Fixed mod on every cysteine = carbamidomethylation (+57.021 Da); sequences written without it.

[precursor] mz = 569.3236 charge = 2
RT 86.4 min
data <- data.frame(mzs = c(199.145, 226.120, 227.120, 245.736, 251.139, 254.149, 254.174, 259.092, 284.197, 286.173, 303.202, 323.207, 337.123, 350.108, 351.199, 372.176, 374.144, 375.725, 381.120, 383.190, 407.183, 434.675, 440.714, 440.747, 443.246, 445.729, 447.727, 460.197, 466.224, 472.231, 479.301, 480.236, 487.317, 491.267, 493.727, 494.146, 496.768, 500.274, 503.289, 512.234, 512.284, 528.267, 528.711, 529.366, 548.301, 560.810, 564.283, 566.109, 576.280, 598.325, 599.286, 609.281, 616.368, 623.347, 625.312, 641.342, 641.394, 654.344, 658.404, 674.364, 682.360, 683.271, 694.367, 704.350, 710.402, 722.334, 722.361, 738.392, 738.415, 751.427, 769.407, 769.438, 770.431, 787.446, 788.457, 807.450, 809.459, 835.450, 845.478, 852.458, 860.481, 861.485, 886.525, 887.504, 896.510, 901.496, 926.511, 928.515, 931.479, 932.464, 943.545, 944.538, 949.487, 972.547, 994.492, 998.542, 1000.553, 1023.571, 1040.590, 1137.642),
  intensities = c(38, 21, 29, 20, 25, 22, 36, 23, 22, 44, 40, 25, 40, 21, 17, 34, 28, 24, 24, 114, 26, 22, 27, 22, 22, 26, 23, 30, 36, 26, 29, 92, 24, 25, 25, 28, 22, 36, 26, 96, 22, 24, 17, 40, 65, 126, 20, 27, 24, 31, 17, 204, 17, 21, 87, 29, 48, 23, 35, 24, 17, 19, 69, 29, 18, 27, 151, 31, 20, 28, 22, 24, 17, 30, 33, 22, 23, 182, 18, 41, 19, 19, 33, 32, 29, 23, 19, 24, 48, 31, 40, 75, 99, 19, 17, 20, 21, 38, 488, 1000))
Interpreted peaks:
1137.64 precursor
835.45 b8
560.81 precursor-17^2
383.19 b4
512.23 b5
625.31 b6
286.17 y3-17
303.20 y3
738.39 b7
254.15 b3
710.40 a7
Candidates, best first:
  GVPEELLPGVK | 0.55
  PPEGAAGVRRK | 0.10
  other | 0.35
More than one peptide fits the precursor and some of the fragments.

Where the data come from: Sampled organism(s): Bos taurus. Sample details: strain: Holstein (donor dams); material: pooled embryos; setting: developed in vivo; time: blastocyst. The protease here was trypsin. Acquired on timsTOF Pro.